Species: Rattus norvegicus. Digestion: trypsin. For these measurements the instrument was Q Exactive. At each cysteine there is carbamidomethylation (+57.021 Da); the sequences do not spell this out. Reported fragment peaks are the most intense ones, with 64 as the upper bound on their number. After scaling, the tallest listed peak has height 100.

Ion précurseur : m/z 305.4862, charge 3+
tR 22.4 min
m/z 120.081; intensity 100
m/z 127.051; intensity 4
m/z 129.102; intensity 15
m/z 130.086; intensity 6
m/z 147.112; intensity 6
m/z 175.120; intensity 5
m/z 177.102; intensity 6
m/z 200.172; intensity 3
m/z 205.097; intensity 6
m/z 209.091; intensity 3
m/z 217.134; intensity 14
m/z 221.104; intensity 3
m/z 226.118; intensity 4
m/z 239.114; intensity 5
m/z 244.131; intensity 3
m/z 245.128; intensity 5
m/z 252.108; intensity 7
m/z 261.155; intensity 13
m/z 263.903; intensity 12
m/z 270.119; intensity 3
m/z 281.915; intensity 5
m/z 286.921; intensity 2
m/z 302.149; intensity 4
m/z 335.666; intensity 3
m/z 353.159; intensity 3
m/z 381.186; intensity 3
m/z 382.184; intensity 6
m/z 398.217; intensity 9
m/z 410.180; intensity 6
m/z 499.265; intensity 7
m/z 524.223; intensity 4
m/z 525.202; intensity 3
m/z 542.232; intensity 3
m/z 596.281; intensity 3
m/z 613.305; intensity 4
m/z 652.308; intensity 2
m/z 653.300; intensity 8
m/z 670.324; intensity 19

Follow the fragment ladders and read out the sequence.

Since the precursor at m/z 305.4862 has charge 3+, its neutral mass is 913.437 Da.

y series, reading in from the C-terminus, initial value water plus a proton (19.018):
y1 147.112: +128.094 = K
y2 261.155: +114.043 = N
y3 398.217: +137.062 = H
y4 499.265: +101.048 = T
y5 613.305: +114.040 = N
y6 670.324: +57.019 = G
Last y ion to whole peptide (MH+): 244.12 = a gap (could be F + P, or L/I + M, in either order)

b ladder (N-terminus first), start = proton (1.007):
b2 245.128: +244.121 = a gap (could be F + P, or L/I + M, in either order)
b3 302.149: +57.021 = G

From these steps alone: (244.121 Da)GNTHNK.

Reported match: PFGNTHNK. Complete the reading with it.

PF accounts for the 244.121 gap (calc. 244.121).
The whole peptide comes to 913.441 Da, against 913.437 measured.

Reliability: 99%
Fragment matches: 147.112 (y(1) +K); 261.155 (y(2) +N); 398.217 (y(3) +H); 499.265 (y(4) +T); 613.305 (y(5) +N); 670.324 (y(6) +G); 335.666 (y(6)(2+)); 245.128 (b(2) +PF); 302.149 (b(3) +G); 129.102 (y(1)-18); 130.086 (y(1)-17); 244.131 (y(2)-17); 381.186 (y(3)-17); 596.281 (y(5)-17); 653.300 (y(6)-17); 217.134 (a(2)); 177.102 (int(FG-28)); 205.097 (int(FG)); 221.104 (int(TH-18)); 239.114 (int(TH)); 252.108 (int(HN)); 353.159 (int(NTH)); 410.180 (int(GNTH)); 120.081 (immonium F)